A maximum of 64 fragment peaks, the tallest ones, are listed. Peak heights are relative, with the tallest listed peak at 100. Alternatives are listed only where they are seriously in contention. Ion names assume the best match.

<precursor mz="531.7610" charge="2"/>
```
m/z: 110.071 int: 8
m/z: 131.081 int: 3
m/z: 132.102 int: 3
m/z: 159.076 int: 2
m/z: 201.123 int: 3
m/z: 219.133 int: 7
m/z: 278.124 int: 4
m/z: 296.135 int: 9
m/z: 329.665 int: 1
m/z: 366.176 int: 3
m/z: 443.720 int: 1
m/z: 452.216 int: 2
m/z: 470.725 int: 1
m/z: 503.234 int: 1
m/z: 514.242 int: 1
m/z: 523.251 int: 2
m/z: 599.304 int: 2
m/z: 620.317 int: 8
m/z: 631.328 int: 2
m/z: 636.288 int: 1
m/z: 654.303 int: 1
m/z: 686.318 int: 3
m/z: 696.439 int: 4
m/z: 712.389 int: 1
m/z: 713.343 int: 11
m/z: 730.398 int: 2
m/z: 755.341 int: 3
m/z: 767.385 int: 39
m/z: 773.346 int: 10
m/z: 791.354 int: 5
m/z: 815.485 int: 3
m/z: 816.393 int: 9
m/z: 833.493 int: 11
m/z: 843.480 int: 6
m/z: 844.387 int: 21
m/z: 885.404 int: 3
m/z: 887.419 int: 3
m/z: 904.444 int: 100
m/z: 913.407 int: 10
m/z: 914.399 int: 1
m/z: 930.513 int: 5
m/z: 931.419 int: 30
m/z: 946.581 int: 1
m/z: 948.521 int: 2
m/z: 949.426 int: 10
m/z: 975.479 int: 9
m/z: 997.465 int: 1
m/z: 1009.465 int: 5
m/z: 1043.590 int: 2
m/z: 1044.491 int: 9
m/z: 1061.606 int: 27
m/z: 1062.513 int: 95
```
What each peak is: 132.102 y1 +L | 219.133 y2 +S | 620.317 y5 +RNM | 767.385 y6 +F | 904.444 y7 +H | 975.479 y8 +A | 159.076 b2 +SA | 296.135 b3 +H | 599.304 b5 +FR | 713.343 b6 +N | 844.387 b7 +M | 931.419 b8 +S | 201.123 y2-H2O | 887.419 y7-NH3 | 443.720 y7-H2O²⁺ | 278.124 b3-H2O | 913.407 b8-H2O | 914.399 b8-NH3 | 131.081 a2 | 816.393 a7 | 523.251 p-NH3²⁺ | 1062.513 p | 110.071 Imm-H
Peptide candidates:
1) SAHFRNMSL, high
Modified residues: none
Monoisotopic mass: 1061.5076 Da
Precursor mass error: -0.2 ppm
Share of listed intensity explained: 75%
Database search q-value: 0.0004
Observed mass: 1061.507 Da
Looks chimeric with: DIHHKVLSL/2 at m/z 531.31, with 366.176 b3 | 503.234 b4 | 631.328 b5 | 696.439 y6 | 730.398 b6 | 833.493 y7 | 843.480 b7 | 930.513 b8 | 946.581 y8

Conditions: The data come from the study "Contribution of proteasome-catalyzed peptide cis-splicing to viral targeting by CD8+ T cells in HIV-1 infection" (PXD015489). Sampled organism(s): Homo sapiens. Recorded for this sample: strain: C8166; material: T cell line cells; treatment: HIV-1 IIIB infection; extract: HLA class I-bound peptides (W6/32 immunoprecipitation). Take into account that no protease digestion was applied to these peptides. These spectra were measured on Orbitrap Fusion Lumos.